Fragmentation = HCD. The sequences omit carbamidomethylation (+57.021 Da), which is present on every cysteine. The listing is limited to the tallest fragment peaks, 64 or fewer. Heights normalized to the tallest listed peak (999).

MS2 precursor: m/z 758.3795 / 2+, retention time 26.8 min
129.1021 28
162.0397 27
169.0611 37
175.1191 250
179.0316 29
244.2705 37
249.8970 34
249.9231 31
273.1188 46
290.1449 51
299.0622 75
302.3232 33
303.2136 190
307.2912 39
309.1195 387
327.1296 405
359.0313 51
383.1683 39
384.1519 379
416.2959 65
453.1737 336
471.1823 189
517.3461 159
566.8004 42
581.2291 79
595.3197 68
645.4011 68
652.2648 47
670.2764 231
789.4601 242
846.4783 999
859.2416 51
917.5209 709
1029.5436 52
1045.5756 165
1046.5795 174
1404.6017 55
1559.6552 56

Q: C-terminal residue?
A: Arginine, i.e. R.

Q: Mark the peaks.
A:
175.12	y1+
303.21	y2+
416.30	y3+
517.35	y4+
645.40	y5+
789.46	y7+
846.48	y8+
917.52	y9+
1045.58	y10+
566.80	y11++
595.32	y12++
327.13	b3+
384.15	b4+
471.18	b5+
670.28	b7+
309.12	b3-H2O+
453.17	b5-H2O+
581.23	b6-H2O+
652.26	b7-H2O+
273.12	internal SQG
1046.58	y10+ iso1

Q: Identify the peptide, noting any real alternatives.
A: [Gln->pyro-Glu]-QSQGSQAGGSQTLKR, probability 0.99

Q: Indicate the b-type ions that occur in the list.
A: b3, b4, b5 and b7.

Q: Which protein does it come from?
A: Septin-6 (SEPTIN6, Q14141), residues 407 to 421.